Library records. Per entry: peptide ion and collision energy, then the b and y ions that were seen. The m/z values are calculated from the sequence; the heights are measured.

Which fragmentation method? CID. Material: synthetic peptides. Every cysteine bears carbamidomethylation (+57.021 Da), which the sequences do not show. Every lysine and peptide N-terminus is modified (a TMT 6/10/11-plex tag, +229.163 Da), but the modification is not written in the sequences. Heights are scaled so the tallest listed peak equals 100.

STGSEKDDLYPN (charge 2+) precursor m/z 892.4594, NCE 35
- 777.906  100 "b10^2"
- 639.833  63 "b8^2"
- 696.375  26 "b9^2"
- 582.319  23 "b7^2"
- 826.433  6 "b11^2"
- 1554.805  5 "b10"
- 691.346  3 "b5"
- 1163.631  2 "b7"
- 1278.658  2 "b8"
- 1391.742  2 "b9"
- 393.177  1 "y3"
- 1093.573  1 "y7"

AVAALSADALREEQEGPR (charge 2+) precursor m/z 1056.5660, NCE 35
- 928.530  100 "b8"
- 1184.602  97 "y10"
- 1783.939  49 "b15"
- 1526.838  27 "b13"
- 542.350  20 "b4"
- 655.434  19 "b5"
- 1397.795  18 "b12"
- 586.294  16 "y5"
- 969.510  16 "b17^2"
- 715.337  14 "y6"
- 856.932  14 "y16^2"
- 471.313  13 "b3"
- 329.193  12 "y3"
- 1268.752  12 "b11"
- 844.380  11 "y7"
- 400.276  10 "b2"
- 742.466  10 "b6"
- 999.567  10 "b9"
- 892.473  9 "b15^2"
- 1000.481  9 "y8"
- 813.503  7 "b7"
- 920.984  7 "b16^2"
- 1654.896  7 "b14"
- 1112.651  6 "b10"
- 1938.013  6 "b17"
- 592.805  5 "y10^2"
- 821.413  5 "y15^2"
- 827.952  5 "b14^2"
- 906.466  5 "y17^2"
- 1113.565  5 "y9"
- 1840.960  5 "b16"
- 729.353  4 "y13^2"
- 763.922  4 "b13^2"
- 1299.629  4 "y11"
- 1370.666  4 "y12"
- 1457.698  4 "y13"
- 301.207  2 "b1"
- 458.236  2 "y4"
- 685.837  2 "y12^2"
- 699.401  2 "b12^2"
- 1712.856  2 "y16"
- 1570.782  1 "y14"
- 1641.819  1 "y15"
- 1811.925  1 "y17"

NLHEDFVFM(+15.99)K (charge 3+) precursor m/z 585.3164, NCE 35
- 493.251  100 "b6^2"
- 542.785  87 "b7^2"
- 670.380  70 "y3"
- 419.716  33 "b5^2"
- 523.311  30 "y2"
- 616.319  23 "b8^2"
- 376.276  20 "y1"
- 689.837  17 "b9^2"
- 335.693  16 "y3^2"
- 769.448  13 "y4"
- 1084.562  8 "b7"
- 362.203  6 "b4^2"
- 594.356  5 "b3"
- 916.516  5 "y5"
- 985.494  5 "b6"
- 297.682  3 "b3^2"
- 457.297  3 "b2"
- 458.762  3 "y5^2"
- 705.868  3 "y9^2"
- 838.426  3 "b5"
- 1031.543  3 "y6"
- 385.228  2 "y4^2"
- 262.159  1 "y2^2"
- 723.399  1 "b4"

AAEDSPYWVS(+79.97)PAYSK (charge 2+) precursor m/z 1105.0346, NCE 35
- 794.461  100 "y5"
- 616.314  94 "b4"
- 1060.528  69 "y7"
- 963.462  40 "b7"
- 1248.610  37 "b9"
- 376.276  35 "y1"
- 1149.541  32 "b8"
- 703.346  28 "b5"
- 961.459  24 "y6"
- 463.308  18 "y2"
- 1409.670  18 "y9"
- 1246.607  14 "y8"
- 1593.755  14 "y11"
- 626.371  13 "y3"
- 1506.723  12 "y10"
- 501.287  11 "b3"
- 954.935  10 "y14^2"
- 697.408  9 "y4"
- 919.416  8 "y13^2"
- 800.399  7 "b6"
- 1746.761  6 "b13"
- 705.339  5 "y9^2"
- 1415.608  5 "b10"
- 753.865  4 "y10^2"
- 797.381  4 "y11^2"
- 372.244  3 "b2"
- 623.807  3 "y8^2"
- 1583.698  3 "b12"
- 1708.782  3 "y12"
- 1833.793  3 "b14"
- 530.768  2 "y7^2"
- 1908.862  2 "y14"
- 1837.825  1 "y13"

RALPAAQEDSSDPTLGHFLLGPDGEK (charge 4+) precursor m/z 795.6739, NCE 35
- 774.419  100 "y5"
- 708.362  52 "b18^3"
- 735.873  44 "b12^2"
- 831.441  40 "y6"
- 783.752  39 "b20^3"
- 659.339  36 "b17^3"
- 746.057  32 "b19^3"
- 855.475  31 "y14^2"
- 591.327  17 "b9^2"
- 944.525  17 "y7"
- 784.399  14 "b13^2"
- 1057.609  13 "y8"
- 562.340  12 "y3"
- 873.452  11 "b23^3"
- 919.976  9 "b16^2"
- 376.276  8 "y1"
- 756.425  8 "y12^2"
- 1000.020  8 "y17^2"
- 1204.677  8 "y9"
- 533.814  7 "b8^2"
- 469.293  5 "b7^2"
- 671.372  5 "y10^2"
- 738.482  5 "b5"
- 802.759  5 "b21^3"
- 892.459  5 "b24^3"
- 935.473  5 "b25^3"
- 748.372  4 "y19^3"
- 988.505  4 "b17^2"
- 1122.055  4 "y19^2"
- 1175.124  4 "b20^2"
- 387.713  3 "y5^2"
- 472.766  3 "y7^2"
- 570.393  3 "b3"
- 602.842  3 "y9^2"
- 678.359  3 "b11^2"
- 699.883  3 "y11^2"
- 834.923  3 "b14^2"
- 835.110  3 "b22^3"
- 891.465  3 "b15^2"
- 912.988  3 "y15^2"
- 1203.634  3 "b21^2"
- 416.224  2 "y6^2"
- 505.318  2 "y2"
- 634.843  2 "b10^2"
- 677.367  2 "y4"
- 809.519  2 "b6"
- 814.738  2 "y21^3"
- 908.462  2 "y24^3"
- 937.578  2 "b7"
- 956.504  2 "y16^2"
- 1062.040  2 "b18^2"
- 1118.582  2 "b19^2"
- 529.308  1 "y8^2"
- 608.995  1 "y15^3"
- 638.005  1 "y16^3"
- 667.445  1 "b4"
- 838.417  1 "y22^3"
- 932.141  1 "y25^3"
- 1186.084  1 "y20^2"
- 1257.121  1 "y22^2"
- 1470.739  1 "b12"

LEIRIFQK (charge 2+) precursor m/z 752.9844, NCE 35
- 517.340  100 "y6^2"
- 472.297  29 "b2"
- 376.276  22 "y1"
- 1033.672  22 "y6"
- 764.487  19 "y4"
- 1129.693  15 "b7"
- 651.403  13 "y3"
- 741.482  11 "b4"
- 565.350  10 "b7^2"
- 1162.715  10 "y7"
- 343.254  9 "b1"
- 504.334  9 "y2"
- 1001.635  8 "b6"
- 585.381  6 "b3"
- 460.798  4 "y5^2"
- 854.566  4 "b5"
- 920.588  4 "y5"
- 581.861  3 "y7^2"

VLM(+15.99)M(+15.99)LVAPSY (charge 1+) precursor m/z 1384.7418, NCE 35
- 1019.583  100 "b7"
- 948.546  41 "b6"
- 849.478  12 "b5"
- 1203.668  8 "b9"
- 589.358  4 "b3"
- 736.393  4 "b4"
- 442.323  3 "b2"
- 1116.636  1 "b8"

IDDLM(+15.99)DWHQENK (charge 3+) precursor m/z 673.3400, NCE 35
- 535.783  100 "y6^2"
- 948.455  57 "b6"
- 747.420  52 "y4"
- 619.361  43 "y3"
- 884.479  43 "y5"
- 442.743  26 "y5^2"
- 573.308  26 "b3"
- 723.356  26 "y9^2"
- 700.329  24 "b9^2"
- 636.300  21 "b8^2"
- 490.319  19 "y2"
- 376.276  17 "y1"
- 764.851  17 "b10^2"
- 1134.534  17 "b7"
- 458.281  10 "b2"
- 821.872  10 "b11^2"
- 780.869  7 "y10^2"
- 1070.558  7 "y6"
- 686.392  5 "b4"
- 593.296  2 "y7^2"
- 833.428  2 "b5"
- 838.383  2 "y11^2"

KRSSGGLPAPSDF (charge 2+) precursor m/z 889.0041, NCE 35
- 806.465  100 "b12^2"
- 656.909  12 "b9^2"
- 1144.720  9 "b7"
- 465.198  6 "y4"
- 572.864  4 "b7^2"
- 621.390  4 "b8^2"
- 1312.810  4 "b9"
- 633.288  3 "y6"
- 516.322  2 "b6^2"
- 748.951  2 "b11^2"
- 1031.636  1 "b6"

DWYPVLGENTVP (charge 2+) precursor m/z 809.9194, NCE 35
- 694.340  100 "b3"
- 791.393  45 "b4"
- 729.378  9 "y7"

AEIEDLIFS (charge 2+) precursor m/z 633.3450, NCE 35
- 1013.572  100 "b7"
- 253.118  35 "y2"
- 900.488  24 "b6"
- 366.202  4 "y3"
- 594.313  4 "y5"
- 787.404  4 "b5"
- 301.207  3 "b1"
- 479.286  2 "y4"
- 543.334  2 "b3"
- 430.250  1 "b2"
- 672.377  1 "b4"
- 723.356  1 "y6"

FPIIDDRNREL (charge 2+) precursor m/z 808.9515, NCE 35
- 687.390  100 "y5"
- 743.404  90 "b10^2"
- 930.513  83 "b6"
- 815.486  79 "b5"
- 678.883  78 "b9^2"
- 377.239  44 "b1"
- 620.836  40 "y10^2"
- 700.460  13 "b4"
- 587.375  11 "b3"
- 1240.664  11 "y10"
- 531.289  9 "y4"
- 802.417  7 "y6"
- 344.198  4 "y5^2"
- 417.246  4 "y3"
- 1086.615  4 "b7"
- 474.291  3 "b2"
- 600.832  3 "b8^2"
- 917.444  3 "y7"
- 401.712  2 "y6^2"
- 515.767  2 "y8^2"
- 543.811  2 "b7^2"
- 1030.528  2 "y8"
- 1200.657  2 "b8"

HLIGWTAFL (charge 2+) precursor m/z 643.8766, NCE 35
- 504.795  100 "b7^2"
- 578.329  56 "b8^2"
- 1008.583  28 "b7"
- 836.498  27 "b5"
- 593.397  18 "b3"
- 469.276  16 "b6^2"
- 279.170  15 "y2"
- 418.753  12 "b5^2"
- 937.546  11 "b6"
- 451.255  6 "y4"
- 480.313  5 "b2"
- 650.419  4 "b4"
- 367.229  2 "b1"
- 694.356  2 "y6"
- 807.440  2 "y7"
- 350.207  1 "y3"
- 920.524  1 "y8"

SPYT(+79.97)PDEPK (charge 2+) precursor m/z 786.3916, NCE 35
- 814.451  100 "y5"
- 602.371  38 "y3"
- 473.328  36 "y2"
- 970.412  23 "b6"
- 1099.455  15 "b7"
- 317.202  10 "b1"
- 376.276  10 "y1"
- 1255.581  8 "y8"
- 577.318  5 "b3"
- 579.768  5 "y7^2"
- 628.294  5 "y8^2"
- 758.332  4 "b4"
- 1158.528  4 "y7"
- 414.255  1 "b2"
- 717.398  1 "y4"